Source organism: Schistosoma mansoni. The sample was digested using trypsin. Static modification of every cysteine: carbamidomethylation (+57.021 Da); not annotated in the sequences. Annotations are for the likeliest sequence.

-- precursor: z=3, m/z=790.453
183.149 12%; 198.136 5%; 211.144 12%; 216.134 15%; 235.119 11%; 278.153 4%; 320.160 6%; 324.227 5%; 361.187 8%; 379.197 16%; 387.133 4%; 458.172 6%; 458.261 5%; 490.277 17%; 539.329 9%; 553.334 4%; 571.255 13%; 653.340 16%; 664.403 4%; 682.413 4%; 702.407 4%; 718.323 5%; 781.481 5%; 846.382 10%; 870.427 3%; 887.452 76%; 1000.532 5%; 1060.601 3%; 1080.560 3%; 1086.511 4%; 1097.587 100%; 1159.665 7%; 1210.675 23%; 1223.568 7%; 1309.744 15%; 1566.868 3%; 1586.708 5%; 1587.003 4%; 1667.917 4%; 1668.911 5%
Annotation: y4 (490.277), y5 +Y (653.340), y7 +PH (887.452), y8 +I (1000.532), y9 +P (1097.587), y10 +L (1210.675), y11 +V (1309.744), y14 +GSL (1566.868), y15 +T (1667.917), b2 +SK (216.134), b3 +Y (379.197), b10 (1060.601), b11 +V (1159.665), y7-NH3 (870.427), y9-NH3 (1080.560), b3-H2O (361.187), b15-H2O 2+ (781.481), internal PL-CO (183.149), internal PL (211.144), internal PH (235.119), internal PLI (324.227), y15 isotope (1668.911)
What it could be:
#1 SKYPLITGSLVLPIPHYPAFR, probability 0.99
Modifications: none
Formula: C115H177N27O27
Monoisotopic mass: 2368.3307 Da
Backbone bonds with an ion: 11 of 20
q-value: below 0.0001
Source protein: Voltage-dependent anion-selective channel,putative (G4M1U8)
Protein's organism: Schistosoma mansoni
Observed mass: 2368.337 Da
Stretches of unproven order: S1-K2, P4-I6, G8-L10, P15-H16, P18-R21
Probably mixed in: CPEALFQPSFLGMEASGIHETTYNSIMK, charge 4, m/z 790.37; its peaks: y2 (278.153), b3 (387.133), b4 (458.172), b5 (571.255), b6 (718.323), b7 (846.382), y9 (1086.511), y10 (1223.568)